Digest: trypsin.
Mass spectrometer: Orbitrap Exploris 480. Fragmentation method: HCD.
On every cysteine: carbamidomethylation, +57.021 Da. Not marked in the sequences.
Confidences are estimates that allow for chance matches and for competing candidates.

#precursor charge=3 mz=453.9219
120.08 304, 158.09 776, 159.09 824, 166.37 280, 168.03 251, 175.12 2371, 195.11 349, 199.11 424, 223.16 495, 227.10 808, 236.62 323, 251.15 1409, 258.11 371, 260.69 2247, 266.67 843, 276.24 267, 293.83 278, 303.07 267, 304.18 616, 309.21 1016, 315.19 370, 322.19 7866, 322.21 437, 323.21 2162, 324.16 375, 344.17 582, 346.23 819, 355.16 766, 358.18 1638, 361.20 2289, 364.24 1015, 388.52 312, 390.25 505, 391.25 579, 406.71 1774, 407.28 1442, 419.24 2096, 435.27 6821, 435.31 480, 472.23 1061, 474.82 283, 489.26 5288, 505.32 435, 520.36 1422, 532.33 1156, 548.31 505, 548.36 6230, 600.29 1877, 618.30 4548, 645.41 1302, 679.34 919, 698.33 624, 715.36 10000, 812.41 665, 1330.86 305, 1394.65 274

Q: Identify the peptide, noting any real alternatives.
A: ALHILPPEQWR, probability 99%

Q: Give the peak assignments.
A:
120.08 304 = ?, 158.09 776 = y1-17, 159.09 824 = imm(W), 166.37 280 = ?, 168.03 251 = ?, 175.12 2371 = y1, 195.11 349 = PP internal, 199.11 424 = PE-28 internal, 223.16 495 = LH-28 internal, 227.10 808 = PE internal, 236.62 323 = y3-17^2, 251.15 1409 = LH internal, 258.11 371 = EQ internal, 260.69 2247 = ?, 266.67 843 = ?, 276.24 267 = ?, 293.83 278 = ?, 303.07 267 = ?, 304.18 616 = b3-18, 309.21 1016 = ?, 315.19 370 = ?, 322.19 7866 = b3, 322.21 437 = ?, 323.21 2162 = b6^2, 324.16 375 = PPE internal, 344.17 582 = y2-17, 346.23 819 = ?, 355.16 766 = PEQ internal, 358.18 1638 = y5^2, 361.20 2289 = y2, 364.24 1015 = LHI internal, 388.52 312 = ?, 390.25 505 = ?, 391.25 579 = ?, 406.71 1774 = y6^2, 407.28 1442 = a4, 419.24 2096 = ?, 435.27 6821 = b4, 435.31 480 = ?, 472.23 1061 = y3-17, 474.82 283 = ?, 489.26 5288 = y3, 505.32 435 = ?, 520.36 1422 = a5, 532.33 1156 = ?, 548.31 505 = ?, 548.36 6230 = b5, 600.29 1877 = y4-18, 618.30 4548 = y4, 645.41 1302 = b6, 679.34 919 = ?, 698.33 624 = y5-17, 715.36 10000 = y5, 812.41 665 = y6, 1330.86 305 = ?, 1394.65 274 = ?

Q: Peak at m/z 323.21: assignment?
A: Ion b6^2 is the peak at m/z 323.21: the first 6 residues (ALHILP), charge 2+.